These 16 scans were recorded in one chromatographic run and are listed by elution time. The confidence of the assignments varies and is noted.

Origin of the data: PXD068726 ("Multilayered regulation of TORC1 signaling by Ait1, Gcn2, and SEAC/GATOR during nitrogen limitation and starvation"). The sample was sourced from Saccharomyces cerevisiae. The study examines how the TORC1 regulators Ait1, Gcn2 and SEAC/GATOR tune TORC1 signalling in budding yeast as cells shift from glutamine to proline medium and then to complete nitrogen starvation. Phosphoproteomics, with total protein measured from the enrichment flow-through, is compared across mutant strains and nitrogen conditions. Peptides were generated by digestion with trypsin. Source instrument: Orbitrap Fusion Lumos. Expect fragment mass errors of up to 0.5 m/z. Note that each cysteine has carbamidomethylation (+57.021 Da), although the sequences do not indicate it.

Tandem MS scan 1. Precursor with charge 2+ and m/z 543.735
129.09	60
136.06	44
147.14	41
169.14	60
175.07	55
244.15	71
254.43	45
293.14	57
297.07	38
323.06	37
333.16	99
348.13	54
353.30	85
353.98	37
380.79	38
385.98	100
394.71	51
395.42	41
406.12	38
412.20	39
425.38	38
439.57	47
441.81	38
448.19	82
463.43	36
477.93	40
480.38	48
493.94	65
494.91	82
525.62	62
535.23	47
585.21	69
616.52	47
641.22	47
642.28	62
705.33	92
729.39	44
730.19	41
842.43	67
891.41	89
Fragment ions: y1-H2O 129.09, y1 147.14, y3 333.16, y7++ 353.30, y4 480.38, prec-H3PO4++ 494.91, y7 705.33, b9-H3PO4 842.43
Matches: {"LST(ph)PGAM(ox)GEK": "moderate, 65%", "LS(ph)TPGAM(ox)GEK": "very weak, 25%"}
The peaks do not settle the modification site.
Protein match: Protein HOL1 (HOL1, P53389)
Residues: 286-295
Precursor neutral mass: 1085.455 Da

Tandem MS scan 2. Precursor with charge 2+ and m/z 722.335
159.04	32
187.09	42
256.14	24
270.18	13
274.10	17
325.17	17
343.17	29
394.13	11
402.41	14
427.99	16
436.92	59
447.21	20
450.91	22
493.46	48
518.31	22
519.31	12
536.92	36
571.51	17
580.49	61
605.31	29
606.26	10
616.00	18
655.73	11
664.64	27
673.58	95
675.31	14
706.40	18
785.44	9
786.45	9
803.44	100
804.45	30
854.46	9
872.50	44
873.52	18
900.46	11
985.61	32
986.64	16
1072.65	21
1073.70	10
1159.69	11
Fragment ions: a2 159.04, b2 187.09, b3-H2O 256.14, b3 274.10, b4-H2O 343.17, y8++ 402.41, y9-H3PO4++ 436.92, y4 447.21, y10-H3PO4++ 493.46, y5 518.31, y11-H3PO4++ 536.92, y12-H3PO4++ 580.49, y6 605.31, y6 M+1 606.26, y13-H3PO4++ 616.00, prec-H3PO4++ 673.58, y7 706.40, y8-H2O 785.44, y8 803.44, y8 M+1 804.45, y9-H3PO4 872.50, y9-H3PO4 M+1 873.52, y10-H3PO4 985.61, y10-H3PO4 M+1 986.64, y11-H3PO4 1072.65, y11-H3PO4 M+1 1073.70, y12-H3PO4 1159.69
Matches: {"DASSLS(ph)PTSAGSRK": "very strong, 99%"}
Monoisotopic mass: 1442.6403 Da
Matched intensity: 82%
Protein match: Bromodomain-containing factor 1 (BDF1, P35817)
Residues: 610-623
Precursor neutral mass: 1442.655 Da

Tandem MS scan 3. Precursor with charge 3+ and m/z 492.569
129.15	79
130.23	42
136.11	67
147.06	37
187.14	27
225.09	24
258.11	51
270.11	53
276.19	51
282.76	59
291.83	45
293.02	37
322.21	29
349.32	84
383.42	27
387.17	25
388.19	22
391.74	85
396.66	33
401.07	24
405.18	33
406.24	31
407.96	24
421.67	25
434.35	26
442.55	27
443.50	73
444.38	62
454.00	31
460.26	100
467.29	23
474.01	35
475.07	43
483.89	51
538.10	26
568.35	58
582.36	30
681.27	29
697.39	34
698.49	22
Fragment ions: none
Matches: none found
Precursor neutral mass: 1474.685 Da

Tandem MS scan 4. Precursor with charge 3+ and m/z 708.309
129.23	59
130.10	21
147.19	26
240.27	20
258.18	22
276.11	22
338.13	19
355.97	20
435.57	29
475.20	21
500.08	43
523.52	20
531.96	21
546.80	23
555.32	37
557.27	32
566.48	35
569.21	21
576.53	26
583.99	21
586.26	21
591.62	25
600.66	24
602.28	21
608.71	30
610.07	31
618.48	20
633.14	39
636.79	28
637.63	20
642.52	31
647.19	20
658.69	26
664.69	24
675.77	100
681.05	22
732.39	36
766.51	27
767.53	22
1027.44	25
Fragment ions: y1-H2O 129.23, y1 147.19, y2-H2O 258.18, y2 276.11, y8++ 435.57, y4 475.20, y9++ 500.08, y10++ 557.27, b11-H3PO4++ 647.19, prec-H3PO4+++ 675.77, y7 732.39, b6 or b13-H2O++ 766.51, b9-H3PO4 1027.44
Matches: {"VDDLRS(ph)DEDEHGTVAQEK": "very strong, 98%"}
Monoisotopic mass: 2121.8852 Da
Matched intensity: 41%
Protein match: Telomere length regulator protein RIF1 (RIF1, P29539)
Residues: 1632-1649
Precursor neutral mass: 2121.905 Da

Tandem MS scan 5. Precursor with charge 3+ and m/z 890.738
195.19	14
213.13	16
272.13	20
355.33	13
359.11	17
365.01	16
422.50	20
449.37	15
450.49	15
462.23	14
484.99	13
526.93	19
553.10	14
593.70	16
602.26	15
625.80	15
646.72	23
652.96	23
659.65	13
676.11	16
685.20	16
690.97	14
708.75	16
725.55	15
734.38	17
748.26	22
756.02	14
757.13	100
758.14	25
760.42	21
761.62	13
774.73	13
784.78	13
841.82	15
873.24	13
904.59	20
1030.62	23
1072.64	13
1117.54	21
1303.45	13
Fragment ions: none
Matches: not identified
Precursor neutral mass: 2669.192 Da

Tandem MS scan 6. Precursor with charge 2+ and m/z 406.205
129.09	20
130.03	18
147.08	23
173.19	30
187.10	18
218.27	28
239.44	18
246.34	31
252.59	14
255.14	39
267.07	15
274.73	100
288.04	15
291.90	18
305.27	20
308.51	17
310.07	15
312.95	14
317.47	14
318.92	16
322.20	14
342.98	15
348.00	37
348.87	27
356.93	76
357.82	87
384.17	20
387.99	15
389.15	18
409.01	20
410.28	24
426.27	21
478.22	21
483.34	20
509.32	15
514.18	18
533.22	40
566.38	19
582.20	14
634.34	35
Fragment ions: y1 147.08, y2 246.34, prec-H3PO4++ 356.93, b5 566.38
Matches: {"LT(ph)SSPVK": "very weak, 20%", "GDT(ph)VLVK": "very weak, 5%"}
Precursor neutral mass: 810.395 Da

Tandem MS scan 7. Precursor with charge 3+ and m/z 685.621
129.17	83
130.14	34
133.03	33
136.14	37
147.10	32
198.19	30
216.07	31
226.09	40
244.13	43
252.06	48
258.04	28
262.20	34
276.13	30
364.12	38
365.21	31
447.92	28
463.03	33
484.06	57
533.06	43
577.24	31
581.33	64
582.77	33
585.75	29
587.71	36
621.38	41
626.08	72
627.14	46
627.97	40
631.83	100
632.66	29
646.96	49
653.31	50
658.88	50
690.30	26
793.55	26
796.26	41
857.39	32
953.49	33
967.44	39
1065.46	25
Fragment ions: y1-H2O 129.17, y1 147.10, b2-H3PO4 198.19, y2 262.20, b7++ 447.92, y8++ 484.06, y9++ 533.06, y10++ 581.33, y11++ 646.96, prec-H3PO4+++ 653.31, b7-H3PO4 796.26, y8 967.44
Matches: {"S(ph)KTS(ph)AQMPPPHENIDDK": "very weak, 35%", "SKT(ph)S(ph)AQMPPPHENIDDK": "very weak, 25%", "S(ph)KT(ph)SAQMPPPHENIDDK": "very weak, 25%"}
The peaks do not settle the modification site.
Protein match: Ammonium transporter MEP2 (MEP2, P41948)
Residues: 457-473
Precursor neutral mass: 2053.841 Da

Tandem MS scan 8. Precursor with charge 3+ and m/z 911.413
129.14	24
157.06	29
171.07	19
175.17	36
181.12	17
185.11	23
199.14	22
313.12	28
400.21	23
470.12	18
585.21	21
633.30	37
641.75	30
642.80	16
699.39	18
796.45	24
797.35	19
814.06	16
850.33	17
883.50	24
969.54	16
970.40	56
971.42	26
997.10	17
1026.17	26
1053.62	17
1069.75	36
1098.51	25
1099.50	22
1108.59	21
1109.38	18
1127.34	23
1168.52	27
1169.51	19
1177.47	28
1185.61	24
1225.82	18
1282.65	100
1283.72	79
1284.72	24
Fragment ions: y1 175.17, b2 185.11, y5 633.30, y12++ 641.75, y13++ 699.39, y6 796.45, y25+++ 850.33, y7 883.50, y8 970.40, y8 M+1 971.42, y21-H2O++ 1026.17, y22-H3PO4++ 1069.75, y10 1098.51, y11-NH3 1168.52, y11-NH3 M+1 1169.51, y11 1185.61, y25-H3PO4++ or y24++ 1225.82, y12 1282.65, y12 M+1 1283.72
Matches: {"LAPTNS(ph)GGSGGKLDDPSGASSYYASHR": "weak, 60%", "LAPT(ph)NSGGSGGKLDDPSGASSYYASHR": "very weak, 20%", "LAPTNSGGS(ph)GGKLDDPSGASSYYASHR": "very weak, 15%"}
The peaks do not settle the modification site.
Protein match: LAS seventeen-binding protein 3 (LSB3, P43603)
Residues: 295-321
Precursor neutral mass: 2731.217 Da

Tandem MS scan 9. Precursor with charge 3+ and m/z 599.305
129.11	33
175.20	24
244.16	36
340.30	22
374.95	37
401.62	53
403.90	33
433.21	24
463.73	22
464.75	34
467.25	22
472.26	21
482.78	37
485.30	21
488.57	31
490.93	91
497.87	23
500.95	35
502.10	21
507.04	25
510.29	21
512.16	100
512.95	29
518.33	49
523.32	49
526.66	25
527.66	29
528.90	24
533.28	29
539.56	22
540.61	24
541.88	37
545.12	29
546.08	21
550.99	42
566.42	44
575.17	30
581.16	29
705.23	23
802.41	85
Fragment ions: none
Matches: unknown
Precursor neutral mass: 1794.893 Da

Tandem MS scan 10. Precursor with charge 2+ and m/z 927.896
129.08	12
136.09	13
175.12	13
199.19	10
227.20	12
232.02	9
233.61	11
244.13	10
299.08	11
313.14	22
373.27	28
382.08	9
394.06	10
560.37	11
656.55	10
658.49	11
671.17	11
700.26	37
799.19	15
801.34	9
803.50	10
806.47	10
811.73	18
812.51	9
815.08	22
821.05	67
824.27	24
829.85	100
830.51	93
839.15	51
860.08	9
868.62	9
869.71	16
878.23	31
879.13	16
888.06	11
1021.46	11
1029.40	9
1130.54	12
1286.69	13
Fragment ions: a1 129.08, y1 175.12, b2-NH3 227.20, b2 244.13, b3-H3PO4 313.14, y3 373.27, b3-NH3 394.06, y6 700.26, y7 799.19, y13++ 806.47, y9 1029.40, y10 1130.54
Matches: {"RSS(ph)S(ph)FTETVPTEPTR": "weak, 40%", "RSS(ph)SFTET(ph)VPTEPTR": "very weak, 15%", "RSS(ph)SFT(ph)ETVPTEPTR": "very weak, 10%", "RSSS(ph)FTET(ph)VPTEPTR": "very weak, 5%"}
The peaks do not settle the modification site.
Precursor neutral mass: 1853.777 Da

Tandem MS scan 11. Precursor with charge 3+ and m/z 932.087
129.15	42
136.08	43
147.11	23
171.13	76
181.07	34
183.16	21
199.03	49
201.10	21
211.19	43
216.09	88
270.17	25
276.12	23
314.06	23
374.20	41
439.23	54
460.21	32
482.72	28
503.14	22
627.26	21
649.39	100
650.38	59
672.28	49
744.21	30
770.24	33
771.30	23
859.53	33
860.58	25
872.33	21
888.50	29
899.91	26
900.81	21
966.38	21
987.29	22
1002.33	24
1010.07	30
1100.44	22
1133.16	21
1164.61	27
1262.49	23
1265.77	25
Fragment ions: y1-H2O 129.15, imm Y 136.08, y1 147.11, b2-NH3 199.03, b2 216.09, y2 276.12, y3 439.23, y5 649.39, y7 859.53, prec-H3PO4+++ 899.91, y16++ 966.38, y17++ 1010.07, y20-H3PO4++ 1133.16
Matches: {"SQTDESQSNSGFSRQES(ph)PLPLYEK": "moderate, 80%"}
Precursor neutral mass: 2793.239 Da

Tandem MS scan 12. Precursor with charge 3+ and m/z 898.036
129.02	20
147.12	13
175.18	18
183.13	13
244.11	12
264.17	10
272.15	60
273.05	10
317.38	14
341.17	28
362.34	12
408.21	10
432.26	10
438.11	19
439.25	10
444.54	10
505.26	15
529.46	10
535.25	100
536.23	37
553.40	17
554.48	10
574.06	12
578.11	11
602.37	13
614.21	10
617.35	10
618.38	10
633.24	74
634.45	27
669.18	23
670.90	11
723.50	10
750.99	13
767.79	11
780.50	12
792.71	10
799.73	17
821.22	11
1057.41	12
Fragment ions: a2 147.12, b3-H2O 244.11, y2 272.15, y5++ 317.38, y3-H3PO4 341.17, b5-H2O 432.26, b11-H3PO4++ 529.46, y5-H3PO4 535.25, y4 536.23, b12-H3PO4++ or b11++ 578.11, y5 633.24, b15++ 799.73, b11-H3PO4 1057.41
Matches: {"SSSSTSLNSHS(ph)PLMTAM(ox)EDPPS(ph)PR": "very weak, 20%", "S(ph)SSSTSLNSHSPLMTAM(ox)EDPPS(ph)PR": "very weak, 15%", "SSSS(ph)TSLNSHSPLMTAM(ox)EDPPS(ph)PR": "very weak, 10%", "SSSSTS(ph)LNSHSPLMTAM(ox)EDPPS(ph)PR": "very weak, 10%"}
The peaks do not settle the modification site.
Precursor neutral mass: 2691.086 Da

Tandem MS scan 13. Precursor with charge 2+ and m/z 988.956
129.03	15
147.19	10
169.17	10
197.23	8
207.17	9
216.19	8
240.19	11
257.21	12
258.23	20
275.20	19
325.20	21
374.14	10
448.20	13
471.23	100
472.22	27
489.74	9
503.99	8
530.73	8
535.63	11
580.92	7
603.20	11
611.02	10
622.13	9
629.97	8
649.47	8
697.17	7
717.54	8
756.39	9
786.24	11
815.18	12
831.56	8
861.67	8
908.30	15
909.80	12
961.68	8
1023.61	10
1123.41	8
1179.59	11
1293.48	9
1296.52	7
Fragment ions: y1-H2O 129.03, y1 147.19, y2-H2O 257.21, y2 275.20, y3 374.14, y4 471.23, y4 M+1 472.22, b5-H3PO4 503.99, b6-H3PO4 603.20, y11-H2O++ 629.97, b7-H3PO4 717.54, y14-H3PO4++ 756.39, b7 815.18, y8 908.30
Matches: {"S(ph)AEPHVNSS(ph)PNLIPVQK": "moderate, 70%", "SAEPHVNS(ph)S(ph)PNLIPVQK": "very weak, 15%", "S(ph)AEPHVNS(ph)SPNLIPVQK": "very weak, 15%"}
The peaks do not settle the modification site.
Protein match: RNA-binding protein VTS1 (VTS1, Q08831)
Residues: 311-327
Precursor neutral mass: 1975.897 Da

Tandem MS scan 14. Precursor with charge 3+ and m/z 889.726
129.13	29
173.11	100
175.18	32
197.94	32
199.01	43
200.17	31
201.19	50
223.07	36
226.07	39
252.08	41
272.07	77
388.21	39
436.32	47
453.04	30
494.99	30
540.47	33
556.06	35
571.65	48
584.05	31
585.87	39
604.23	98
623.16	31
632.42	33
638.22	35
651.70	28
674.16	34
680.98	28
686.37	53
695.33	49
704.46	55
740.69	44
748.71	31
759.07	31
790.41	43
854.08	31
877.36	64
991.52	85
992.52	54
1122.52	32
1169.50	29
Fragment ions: a2 173.11, y1 175.18, b2 201.19, b3 272.07, y5 604.23, y12-H3PO4++ 651.70, y7 790.41, y8 877.36, y9 991.52, y9 M+1 992.52, y10 1122.52, b13-H3PO4 1169.50
Matches: {"TVAADQSAT(ph)APSSPT(ph)MNSSVTTINR": "very weak, 15%", "TVAADQSATAPS(ph)S(ph)PTMNSSVTTINR": "very weak, 15%", "TVAADQSATAPSS(ph)PT(ph)MNSSVTTINR": "very weak, 15%", "TVAADQSAT(ph)APSS(ph)PTMNSSVTTINR": "very weak, 15%"}
The peaks do not settle the modification site.
Precursor neutral mass: 2666.156 Da

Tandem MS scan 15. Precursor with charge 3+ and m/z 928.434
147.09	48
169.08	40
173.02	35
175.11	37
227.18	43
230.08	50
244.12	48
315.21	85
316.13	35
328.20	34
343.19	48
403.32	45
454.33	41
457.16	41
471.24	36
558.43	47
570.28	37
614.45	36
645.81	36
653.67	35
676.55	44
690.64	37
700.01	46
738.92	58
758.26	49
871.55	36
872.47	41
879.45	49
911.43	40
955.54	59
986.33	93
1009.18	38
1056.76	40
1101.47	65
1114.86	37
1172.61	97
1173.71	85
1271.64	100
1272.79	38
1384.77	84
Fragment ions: none
Matches: none found
Precursor neutral mass: 2782.280 Da

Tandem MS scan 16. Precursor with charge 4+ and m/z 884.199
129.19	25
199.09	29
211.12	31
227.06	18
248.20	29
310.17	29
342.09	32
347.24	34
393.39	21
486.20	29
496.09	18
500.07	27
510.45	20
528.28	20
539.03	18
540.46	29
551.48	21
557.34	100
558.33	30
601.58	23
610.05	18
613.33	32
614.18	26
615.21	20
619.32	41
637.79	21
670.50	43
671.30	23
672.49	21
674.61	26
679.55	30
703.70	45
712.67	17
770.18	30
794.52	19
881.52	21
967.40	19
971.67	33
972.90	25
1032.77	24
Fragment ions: y1-H2O 129.19, y2 248.20, y3 347.24, y5-NH3 540.46, y5 557.34, y5 M+1 558.33, b18-H3PO4+++ 613.33, y6 670.50, y6 M+1 671.30, y13++ 679.55, b13++ 712.67, y9 971.67, b19++ 1032.77
Matches: {"TSHKM(ox)S(ph)PTSSIIGIPEDGELSGNQSTILPIVTK": "very weak, 35%", "TSHKM(ox)SPTSS(ph)IIGIPEDGELSGNQSTILPIVTK": "very weak, 15%", "TSHKM(ox)SPTS(ph)SIIGIPEDGELSGNQSTILPIVTK": "very weak, 10%", "TS(ph)HKM(ox)SPTSSIIGIPEDGELSGNQSTILPIVTK": "very weak, 5%"}
The peaks do not settle the modification site.
Precursor neutral mass: 3532.767 Da